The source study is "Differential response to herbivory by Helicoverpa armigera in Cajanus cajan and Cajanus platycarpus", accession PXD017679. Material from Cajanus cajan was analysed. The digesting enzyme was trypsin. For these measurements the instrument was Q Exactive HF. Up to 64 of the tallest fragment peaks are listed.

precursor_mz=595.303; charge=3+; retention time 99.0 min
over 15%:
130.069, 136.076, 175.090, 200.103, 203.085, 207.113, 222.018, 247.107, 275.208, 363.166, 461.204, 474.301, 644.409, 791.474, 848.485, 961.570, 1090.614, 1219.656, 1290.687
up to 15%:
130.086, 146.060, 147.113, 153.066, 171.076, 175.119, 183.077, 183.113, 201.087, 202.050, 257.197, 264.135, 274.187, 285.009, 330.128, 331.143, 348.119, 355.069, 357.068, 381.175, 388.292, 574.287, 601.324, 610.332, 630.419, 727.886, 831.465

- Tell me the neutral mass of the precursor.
  M = (m/z − 1.00728) × 3 = 1782.887 Da.

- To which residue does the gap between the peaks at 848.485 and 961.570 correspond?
  The peaks are 113.085 apart, matching leucine or isoleucine (L/I) with residue mass 113.084.

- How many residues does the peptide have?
  It contains 14 residues.

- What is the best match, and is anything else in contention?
  MAQYAEELW[Dioxidation]ELLKK
Confidence in the match: 0.90

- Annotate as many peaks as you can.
  a2 at 175.090, Imm-Y at 136.076, int(AQY) at 363.166, y7 at 961.570, y9 at 1219.656, int(ELW[Dioxidation]) at 461.204, y6 at 848.485, y10 at 1290.687, y8 at 1090.614, b2 at 203.085, y2 at 275.208, y1-NH3 at 130.086, int(AEE) at 330.128, y5 at 630.419, y3 at 388.292, b3 at 331.143, y9++ at 610.332, y6-NH3 at 831.465, int(LW[Dioxidation]EL) at 574.287, y2-H2O at 257.197, y1 at 147.113, y9-H2O++ at 601.324

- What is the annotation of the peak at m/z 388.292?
  Peak at m/z 388.292, assigned y3: the last 3 residues (LKK), charge 1+.

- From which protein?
  Ferredoxin--NADP reductase, chloroplastic (KK1_013115, A0A151TIC0), residues 299 to 312; number of other genes with the same peptide: 1.

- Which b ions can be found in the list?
  b2 and b3.

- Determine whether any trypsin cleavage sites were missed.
  1 missed: after K13.